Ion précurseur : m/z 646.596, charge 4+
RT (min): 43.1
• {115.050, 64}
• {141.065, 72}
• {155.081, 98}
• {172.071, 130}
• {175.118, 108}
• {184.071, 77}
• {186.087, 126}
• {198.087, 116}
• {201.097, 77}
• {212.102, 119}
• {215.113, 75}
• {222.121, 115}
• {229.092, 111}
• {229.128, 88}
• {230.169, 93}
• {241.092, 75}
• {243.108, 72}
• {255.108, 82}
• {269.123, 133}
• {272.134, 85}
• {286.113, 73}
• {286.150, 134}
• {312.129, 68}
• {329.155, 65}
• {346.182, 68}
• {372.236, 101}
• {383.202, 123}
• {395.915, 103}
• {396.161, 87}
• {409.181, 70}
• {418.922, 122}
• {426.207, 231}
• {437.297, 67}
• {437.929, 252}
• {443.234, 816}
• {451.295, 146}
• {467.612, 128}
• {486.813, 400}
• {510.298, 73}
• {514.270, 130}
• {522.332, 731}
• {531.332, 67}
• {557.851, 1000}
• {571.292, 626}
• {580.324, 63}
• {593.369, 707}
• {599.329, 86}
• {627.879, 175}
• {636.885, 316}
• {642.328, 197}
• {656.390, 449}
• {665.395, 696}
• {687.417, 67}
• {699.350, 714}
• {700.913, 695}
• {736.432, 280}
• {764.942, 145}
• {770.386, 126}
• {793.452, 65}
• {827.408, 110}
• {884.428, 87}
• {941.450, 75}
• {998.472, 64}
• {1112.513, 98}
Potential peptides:
1. (tmt)-GK(tmt)GTVAAAASGAAGGGGGGAGAGAPGGGR (prob. 99%)
Calculated monoisotopic mass: 2582.3679 Da | Backbone bonds with an ion: 22 of 28 | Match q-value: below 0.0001 | Species: Mus musculus | Residues whose order the peaks leave open: G1-V5
Identified fragments: 175.118: y1, 346.182: y4, 443.234: y5, 222.121: y5++, 514.270: y6, 571.292: y7, 286.150: y7++, 642.328: y8, 699.350: y9, 770.386: y10, 827.408: y11, 884.428: y12, 941.450: y13, 998.472: y14, 1112.513: y16, 451.295: b5++, 486.813: b6++, 522.332: b7++, 557.851: b8++, 593.369: b9++, 636.885: b10++, 665.395: b11++, 700.913: b12++, 736.432: b13++, 764.942: b14++, 793.452: b15++, 215.113: y2-NH3, 272.134: y3-NH3, 329.155: y4-NH3, 426.207: y5-NH3, 627.879: b10-H2O++, 656.390: b11-H2O++, 115.050: internal GG, 155.081: internal PG, 172.071: internal GGG, 186.087: internal AGG, 212.102: internal PGG, 229.092: internal GGGG, 243.108: internal AGGG, 269.123: internal PGGG, 230.169: cleaved tag

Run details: The sample derives from Mus musculus. Digestion was done with trypsin. The instrument was Q Exactive Plus, and the fragmentation method was HCD.